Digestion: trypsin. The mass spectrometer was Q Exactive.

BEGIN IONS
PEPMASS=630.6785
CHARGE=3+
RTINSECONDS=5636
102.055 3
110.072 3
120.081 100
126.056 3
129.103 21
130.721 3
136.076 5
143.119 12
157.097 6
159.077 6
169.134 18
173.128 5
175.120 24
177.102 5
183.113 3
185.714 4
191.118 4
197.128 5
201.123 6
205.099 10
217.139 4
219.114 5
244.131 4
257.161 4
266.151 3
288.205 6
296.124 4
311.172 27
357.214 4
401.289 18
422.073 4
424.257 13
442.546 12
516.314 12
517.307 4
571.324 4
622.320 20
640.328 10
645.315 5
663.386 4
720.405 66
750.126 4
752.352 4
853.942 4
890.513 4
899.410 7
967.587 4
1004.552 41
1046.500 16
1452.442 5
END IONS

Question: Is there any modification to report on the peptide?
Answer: No, none to report.

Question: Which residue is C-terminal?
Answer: Arginine, i.e. R.

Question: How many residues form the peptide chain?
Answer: 18 residues long.

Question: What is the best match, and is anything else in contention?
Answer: ESPVNLFVGGGIGFDIIR
Conf.: very strong
Competing matches: none

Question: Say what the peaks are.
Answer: 175.120: y1; 288.205: y2; 401.289: y3; 516.314: y4; 663.386: y5; 720.405: y6; 890.513: y8; 1004.552: y10; 640.328: b6; 296.124: b3-H2O; 622.320: b6-H2O; 102.055: a1; 129.103: internal VG-CO; 157.097: internal VG; 169.134: internal PV-CO; 177.102: internal GF-CO; 197.128: internal PV; 205.099: internal GF; 311.172: internal PVN; 424.257: internal PVNL; 571.324: internal PVNLF; 120.081: immonium F

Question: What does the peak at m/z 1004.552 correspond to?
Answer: The peak at m/z 1004.552 is assigned to y10, which represents the last 10 residues (GGGIGFDIIR), charge 1+.

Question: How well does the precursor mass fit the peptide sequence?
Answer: Compared with the calculated m/z (630.6755), the error amounts to +4.7 ppm.